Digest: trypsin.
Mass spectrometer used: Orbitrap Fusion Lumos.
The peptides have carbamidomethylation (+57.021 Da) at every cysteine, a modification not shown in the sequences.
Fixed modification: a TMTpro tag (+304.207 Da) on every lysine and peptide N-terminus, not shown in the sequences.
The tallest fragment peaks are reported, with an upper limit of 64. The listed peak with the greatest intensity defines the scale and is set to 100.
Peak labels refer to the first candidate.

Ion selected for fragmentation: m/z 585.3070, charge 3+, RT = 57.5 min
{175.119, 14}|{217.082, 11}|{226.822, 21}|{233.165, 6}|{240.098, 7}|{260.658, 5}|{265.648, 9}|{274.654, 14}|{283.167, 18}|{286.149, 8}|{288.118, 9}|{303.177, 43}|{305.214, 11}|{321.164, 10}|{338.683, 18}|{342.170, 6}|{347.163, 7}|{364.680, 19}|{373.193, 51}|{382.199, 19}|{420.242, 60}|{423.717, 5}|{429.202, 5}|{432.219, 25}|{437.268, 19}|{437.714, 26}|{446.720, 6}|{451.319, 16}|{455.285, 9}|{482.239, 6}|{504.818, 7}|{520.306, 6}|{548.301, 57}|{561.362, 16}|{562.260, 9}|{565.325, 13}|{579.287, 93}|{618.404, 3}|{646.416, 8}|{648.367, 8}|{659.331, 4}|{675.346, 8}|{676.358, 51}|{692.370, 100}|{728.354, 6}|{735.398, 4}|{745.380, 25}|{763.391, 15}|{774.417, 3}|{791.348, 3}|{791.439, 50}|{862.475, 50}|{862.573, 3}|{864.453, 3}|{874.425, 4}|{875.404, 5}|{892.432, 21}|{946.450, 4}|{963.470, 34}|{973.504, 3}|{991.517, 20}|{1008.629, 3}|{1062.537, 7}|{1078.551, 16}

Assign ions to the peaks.
175.119 is y1 +R, 303.177 is y2 +Q, 432.219 is y3 +E, 579.287 is y4 +F, 692.370 is y5 +L, 791.439 is y6 +V, 862.475 is y7 +A, 991.517 is y8 +Q[Deamidated], 1078.551 is y9 +S, 420.242 is b1 +D, 548.301 is b2 +Q, 676.358 is b3 +Q, 763.391 is b4 +S, 892.432 is b5 +Q[Deamidated], 963.470 is b6 +A, 1062.537 is b7 +V, 286.149 is y2-NH3, 562.260 is y4-NH3, 675.346 is y5-NH3, 774.417 is y6-NH3, 973.504 is y8-H2O, 659.331 is b3-NH3, 745.380 is b4-H2O, 874.425 is b5-H2O, 875.404 is b5-NH3, 946.450 is b6-NH3, 520.306 is a2, 648.367 is a3, 735.398 is a4, 217.082 is int(SQ[Deamidated]), 288.118 is int(SQ[Deamidated]A), 305.214 is intact tag

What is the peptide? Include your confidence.
DQQSQ[Deamidated]AVLFEQR
Match probability: 99%
Next best: none found